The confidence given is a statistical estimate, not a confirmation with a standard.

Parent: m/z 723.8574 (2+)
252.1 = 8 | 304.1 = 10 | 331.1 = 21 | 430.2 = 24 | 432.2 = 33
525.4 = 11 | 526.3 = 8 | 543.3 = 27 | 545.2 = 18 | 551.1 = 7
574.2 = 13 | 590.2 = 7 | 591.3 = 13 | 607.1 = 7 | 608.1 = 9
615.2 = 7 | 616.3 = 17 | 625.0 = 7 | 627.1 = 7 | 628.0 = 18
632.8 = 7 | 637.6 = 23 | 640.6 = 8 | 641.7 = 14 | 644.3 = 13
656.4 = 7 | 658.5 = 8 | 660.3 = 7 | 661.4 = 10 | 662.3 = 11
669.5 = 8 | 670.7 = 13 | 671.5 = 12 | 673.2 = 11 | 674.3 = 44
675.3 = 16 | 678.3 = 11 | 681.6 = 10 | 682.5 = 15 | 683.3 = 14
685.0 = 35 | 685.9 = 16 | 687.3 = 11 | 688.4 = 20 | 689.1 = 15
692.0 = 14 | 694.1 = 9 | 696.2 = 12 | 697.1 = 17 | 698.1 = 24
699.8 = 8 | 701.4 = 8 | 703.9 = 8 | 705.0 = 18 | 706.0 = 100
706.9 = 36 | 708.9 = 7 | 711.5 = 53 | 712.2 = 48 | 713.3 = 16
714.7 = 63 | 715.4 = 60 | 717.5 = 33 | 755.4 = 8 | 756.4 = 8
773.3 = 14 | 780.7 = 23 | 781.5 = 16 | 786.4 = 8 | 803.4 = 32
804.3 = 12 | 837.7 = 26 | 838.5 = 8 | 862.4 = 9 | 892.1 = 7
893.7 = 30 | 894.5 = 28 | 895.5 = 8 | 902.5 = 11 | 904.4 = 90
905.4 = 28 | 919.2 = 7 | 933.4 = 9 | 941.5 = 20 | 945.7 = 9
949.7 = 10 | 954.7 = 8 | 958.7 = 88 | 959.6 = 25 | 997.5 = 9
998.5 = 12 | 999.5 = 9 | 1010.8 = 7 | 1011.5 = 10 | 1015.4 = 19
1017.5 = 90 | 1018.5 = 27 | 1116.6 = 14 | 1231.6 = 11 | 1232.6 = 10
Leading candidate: TNDVLTEEIQER
Estimated probability: 99%
Modifications: none | Calculated mass: 1445.6998 Da | Share of listed intensity explained: 35% | Cleavages seen: 9 of 11
Labelled peaks: 304.1 (y2 +ER) | 432.2 (y3 +Q) | 545.2 (y4 +I) | 674.3 (y5 +E) | 803.4 (y6 +E) | 904.4 (y7 +T) | 1017.5 (y8 +L) | 1116.6 (y9 +V) | 1231.6 (y10 +D) | 331.1 (b3 +TND) | 430.2 (b4 +V) | 543.3 (b5 +L) | 644.3 (b6 +T) | 773.3 (b7 +E) | 902.5 (b8 +E) | 1015.4 (b9 +I) | 656.4 (y5-H2O) | 786.4 (y6-NH3) | 755.4 (b7-H2O) | 997.5 (b9-H2O) | 616.3 (y10^2+ or a6) | 714.7 (prec-H2O^2+) | 675.3 (y5 isotope) | 804.3 (y6 isotope) | 905.4 (y7 isotope) | 1018.5 (y8 isotope) | 1232.6 (y10 isotope)

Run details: Digestion was done with trypsin. The data were collected using CID fragmentation. Expect fragment mass errors of up to 0.5 m/z.